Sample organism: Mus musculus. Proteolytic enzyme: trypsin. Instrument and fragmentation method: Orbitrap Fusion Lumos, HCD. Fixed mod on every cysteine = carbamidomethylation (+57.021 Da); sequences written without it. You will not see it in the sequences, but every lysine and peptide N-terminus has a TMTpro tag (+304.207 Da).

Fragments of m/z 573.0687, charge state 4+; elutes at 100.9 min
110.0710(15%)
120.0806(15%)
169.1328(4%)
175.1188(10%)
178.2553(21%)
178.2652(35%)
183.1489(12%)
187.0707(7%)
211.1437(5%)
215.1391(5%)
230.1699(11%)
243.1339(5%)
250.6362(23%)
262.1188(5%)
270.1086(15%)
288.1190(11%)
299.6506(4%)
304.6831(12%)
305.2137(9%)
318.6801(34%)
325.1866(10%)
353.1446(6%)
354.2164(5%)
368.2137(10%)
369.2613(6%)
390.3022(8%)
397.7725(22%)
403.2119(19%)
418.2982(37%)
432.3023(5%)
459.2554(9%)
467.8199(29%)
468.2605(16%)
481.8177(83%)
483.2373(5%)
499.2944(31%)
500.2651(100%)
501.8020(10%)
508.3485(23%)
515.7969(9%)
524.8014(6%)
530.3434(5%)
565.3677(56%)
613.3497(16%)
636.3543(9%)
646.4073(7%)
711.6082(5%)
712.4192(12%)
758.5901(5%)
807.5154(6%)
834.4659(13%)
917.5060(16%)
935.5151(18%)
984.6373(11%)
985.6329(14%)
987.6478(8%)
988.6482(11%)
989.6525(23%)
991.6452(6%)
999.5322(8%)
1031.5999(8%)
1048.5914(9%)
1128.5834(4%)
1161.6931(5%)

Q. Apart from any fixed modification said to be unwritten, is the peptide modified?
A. No, none.

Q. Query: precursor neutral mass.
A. Taking the proton mass 1.00728 off the m/z and then multiplying by 4 gives 2288.246 Da.

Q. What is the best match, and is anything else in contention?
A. IFPGDTILETGEVIPPMR (confident)

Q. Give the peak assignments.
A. 120.08 [immonium F] | 175.12 [y1] | 250.64 [y4^2+] | 270.11 [internal PGD] | 288.12 [internal ETG] | 305.21 [intact tag] | 390.30 [a1] | 403.21 [y3] | 418.30 [b1] | 483.24 [y4-NH3] | 500.27 [y4] | 565.37 [b2] | 613.35 [y5] | 712.42 [y6] | 834.47 [b5] | 917.51 [b6-H2O] | 935.52 [b6] | 999.53 [y9] | 1048.59 [b7] | 1161.69 [b8]

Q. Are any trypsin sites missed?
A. No.